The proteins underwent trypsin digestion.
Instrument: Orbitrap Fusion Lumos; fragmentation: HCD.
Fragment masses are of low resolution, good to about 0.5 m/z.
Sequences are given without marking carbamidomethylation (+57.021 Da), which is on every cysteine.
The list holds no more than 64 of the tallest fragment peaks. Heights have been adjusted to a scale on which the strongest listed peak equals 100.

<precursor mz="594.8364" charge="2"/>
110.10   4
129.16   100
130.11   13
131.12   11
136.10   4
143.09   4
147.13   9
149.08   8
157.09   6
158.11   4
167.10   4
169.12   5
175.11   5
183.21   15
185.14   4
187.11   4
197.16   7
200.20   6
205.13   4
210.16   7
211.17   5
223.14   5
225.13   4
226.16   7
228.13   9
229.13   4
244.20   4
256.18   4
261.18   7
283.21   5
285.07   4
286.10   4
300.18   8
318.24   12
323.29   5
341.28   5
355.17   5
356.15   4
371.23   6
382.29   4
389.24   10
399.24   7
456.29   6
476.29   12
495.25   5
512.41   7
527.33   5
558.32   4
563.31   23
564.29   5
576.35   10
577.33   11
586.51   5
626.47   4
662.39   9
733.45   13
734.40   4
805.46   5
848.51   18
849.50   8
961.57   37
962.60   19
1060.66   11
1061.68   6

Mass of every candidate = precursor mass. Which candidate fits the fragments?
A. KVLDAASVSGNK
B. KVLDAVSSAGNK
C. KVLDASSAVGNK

Best fit: B
Matched b and y ions by option: 13 for A, 16 for B and 12 for C.

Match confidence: secure
Ions assigned: 129.16 (y1-H2O), 147.13 (y1), 200.20 (a2), 210.16 (b2-H2O), 228.13 (b2), 244.20 (y2-NH3), 261.18 (y2), 300.18 (y3-H2O), 318.24 (y3), 323.29 (b3-H2O), 341.28 (b3), 371.23 (y4-H2O), 389.24 (y4), 456.29 (b4), 476.29 (y5), 527.33 (b5), 563.31 (y6), 564.29 (y6 isotope), 626.47 (b6), 662.39 (y7), 733.45 (y8), 734.40 (y8 isotope), 848.51 (y9), 849.50 (y9 isotope), 961.57 (y10), 962.60 (y10 isotope), 1060.66 (y11), 1061.68 (y11 isotope)